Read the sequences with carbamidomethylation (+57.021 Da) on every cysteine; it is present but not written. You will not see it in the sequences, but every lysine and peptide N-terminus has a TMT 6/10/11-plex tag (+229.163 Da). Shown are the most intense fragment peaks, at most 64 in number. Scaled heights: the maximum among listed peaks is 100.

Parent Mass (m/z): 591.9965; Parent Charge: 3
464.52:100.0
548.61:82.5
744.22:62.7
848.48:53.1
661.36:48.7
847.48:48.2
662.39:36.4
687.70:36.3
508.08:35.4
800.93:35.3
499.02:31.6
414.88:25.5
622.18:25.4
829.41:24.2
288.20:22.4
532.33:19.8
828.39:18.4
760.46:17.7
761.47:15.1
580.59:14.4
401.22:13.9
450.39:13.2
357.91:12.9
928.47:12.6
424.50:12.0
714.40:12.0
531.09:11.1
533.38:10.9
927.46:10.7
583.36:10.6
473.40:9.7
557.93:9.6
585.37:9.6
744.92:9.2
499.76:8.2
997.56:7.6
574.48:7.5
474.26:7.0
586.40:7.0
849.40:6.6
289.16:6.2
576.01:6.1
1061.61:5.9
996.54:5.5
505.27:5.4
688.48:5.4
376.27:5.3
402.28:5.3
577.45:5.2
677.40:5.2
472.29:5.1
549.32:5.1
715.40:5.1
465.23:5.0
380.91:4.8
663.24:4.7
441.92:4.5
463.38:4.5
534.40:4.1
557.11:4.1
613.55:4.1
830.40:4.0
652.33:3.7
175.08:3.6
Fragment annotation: {"175.08": "y1", "288.20": "y2", "357.91": "b4^2", "380.91": "y6^2", "401.22": "y3", "402.28": "y3+i", "414.88": "b5^2", "424.50": "y7^2", "464.52": "b6^2", "472.29": "b2", "499.02": "b7-18^2", "508.08": "b7^2", "531.09": "y9^2", "532.33": "y4", "548.61": "b8-18^2", "585.37": "b3", "622.18": "b9^2", "661.36": "y5", "687.70": "b10^2", "714.40": "b4", "715.40": "b4+i", "744.22": "b11^2", "760.46": "y6", "800.93": "b12^2", "828.39": "b5", "847.48": "y7", "927.46": "b6", "996.54": "b7-18", "997.56": "b7-17"}
Hits:
* QNIENVSVEMLLR [0.99]
Elemental formula: C73[13C]4H133N20[15N]O24S | Calculated mass: 1772.9658 Da | Share of listed intensity explained: 68% | Bond coverage: 11 of 12 | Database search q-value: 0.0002 | Source protein: F-BAR domain only protein 1 (FCHO1, O14526) | Organism: Homo sapiens | Measured neutral mass: 1772.968 Da

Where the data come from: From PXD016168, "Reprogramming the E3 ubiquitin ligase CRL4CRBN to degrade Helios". The sample material stems from Homo sapiens. The sample: run type: fraction series; strain: Jurkat; material: cells; health: T-cell acute lymphoblastic leukemia cell line; time: 4 hours; tmt channels: vehicle (DMSO) x3, ALV1 1 µM, ALV2 1 µM; fraction: 1. Proteins were digested with trypsin. How were the spectra acquired? On Orbitrap Fusion Lumos, using CID. Fragments were measured at unit resolution, so match them within 0.5 m/z.